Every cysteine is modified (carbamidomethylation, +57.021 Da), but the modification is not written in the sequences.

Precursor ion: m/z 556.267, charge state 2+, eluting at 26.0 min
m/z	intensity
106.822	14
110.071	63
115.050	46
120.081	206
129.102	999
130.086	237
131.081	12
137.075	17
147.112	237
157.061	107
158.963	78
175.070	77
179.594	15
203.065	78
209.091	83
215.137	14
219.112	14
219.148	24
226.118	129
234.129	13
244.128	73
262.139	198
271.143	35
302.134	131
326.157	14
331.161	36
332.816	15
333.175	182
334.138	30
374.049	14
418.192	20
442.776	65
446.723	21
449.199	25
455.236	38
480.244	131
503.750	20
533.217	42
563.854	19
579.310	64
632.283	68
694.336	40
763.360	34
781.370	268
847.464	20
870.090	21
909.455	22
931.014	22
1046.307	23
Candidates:
1. SDKSDVFADK [very strong, 99%]
Modifications: none
Chemical formula: C47H74N12O19
Calculated mass: 1110.5193 Da
Intensity explained: 79%
Cleavages seen: 8 of 9
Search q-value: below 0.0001
Fragment matches: 129.102 (y1-H2O), 781.370 (y7), 130.086 (y1-NH3), 147.112 (y1), 120.081 (immonium F), 262.139 (y2), 333.175 (y3), 302.134 (int. SDV), 480.244 (y4), 203.065 (b2), 175.070 (a2), 244.128 (y2-H2O), 632.283 (b6), 579.310 (y5), 533.217 (b5), 694.336 (y6), 455.236 (y8^2), 331.161 (b3), 763.360 (y7-H2O), 334.138 (int. FAD), 449.199 (int. SDVF), 909.455 (y8), 446.723 (y8-NH3^2), 503.750 (y9-H2O^2), 418.192 (b4), 219.112 (int. FA)

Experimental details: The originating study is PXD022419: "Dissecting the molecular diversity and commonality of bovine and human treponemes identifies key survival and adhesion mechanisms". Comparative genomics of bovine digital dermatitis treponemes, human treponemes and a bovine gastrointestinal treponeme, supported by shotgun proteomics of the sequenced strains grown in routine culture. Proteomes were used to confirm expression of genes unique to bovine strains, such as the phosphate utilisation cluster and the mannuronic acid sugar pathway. Sample details: material: cell pellet. Digestion protease: trypsin. Run on Q Exactive.